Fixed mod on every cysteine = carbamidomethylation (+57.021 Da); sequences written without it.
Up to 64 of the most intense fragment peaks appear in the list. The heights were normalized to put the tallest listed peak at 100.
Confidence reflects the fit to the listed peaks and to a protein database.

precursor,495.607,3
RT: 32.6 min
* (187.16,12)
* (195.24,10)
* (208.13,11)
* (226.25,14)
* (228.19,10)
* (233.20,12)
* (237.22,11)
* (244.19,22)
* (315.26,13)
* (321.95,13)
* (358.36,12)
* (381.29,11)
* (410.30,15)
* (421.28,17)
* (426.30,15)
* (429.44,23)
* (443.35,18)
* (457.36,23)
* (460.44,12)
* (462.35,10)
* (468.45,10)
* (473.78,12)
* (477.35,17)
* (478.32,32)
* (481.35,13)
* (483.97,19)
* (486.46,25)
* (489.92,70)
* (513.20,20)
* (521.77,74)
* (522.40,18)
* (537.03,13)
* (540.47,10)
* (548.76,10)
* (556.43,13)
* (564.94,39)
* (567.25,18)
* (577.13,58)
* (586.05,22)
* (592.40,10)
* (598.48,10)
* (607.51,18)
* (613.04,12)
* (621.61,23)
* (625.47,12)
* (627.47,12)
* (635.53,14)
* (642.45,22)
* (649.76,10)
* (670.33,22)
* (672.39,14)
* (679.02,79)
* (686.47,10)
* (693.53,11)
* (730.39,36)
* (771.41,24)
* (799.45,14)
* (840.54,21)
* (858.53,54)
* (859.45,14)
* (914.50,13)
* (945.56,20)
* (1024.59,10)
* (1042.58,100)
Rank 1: KSVQPSSEERIPK
Est. probability: 99%
Modifications: none
Formula: C63H109N19O22
Calculated monoisotopic mass: 1483.7995 Da
Matched intensity: 48%
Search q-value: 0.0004
Precursor neutral mass: 1483.799 Da
Order not fixed by the main ion series: E9-R10, P12-K13
Fragment ions:
244.19	y2
315.26	b3
321.95	y5^2
426.30	b4-NH3
443.35	b4
489.92	p-H2O^3
521.77	y9^2
564.94	b10^2
586.05	y10^2
621.61	b11^2
627.47	b6
635.53	y11^2
642.45	y5
679.02	y12^2
771.41	y6
858.53	y7
859.45	y7 13C
945.56	y8
1042.58	y9

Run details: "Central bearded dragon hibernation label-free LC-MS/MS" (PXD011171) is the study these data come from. This one is from Pogona vitticeps. Digestion enzyme: trypsin. The peptides were measured on Orbitrap Fusion Lumos. Fragment masses are of low resolution, good to about 0.5 m/z.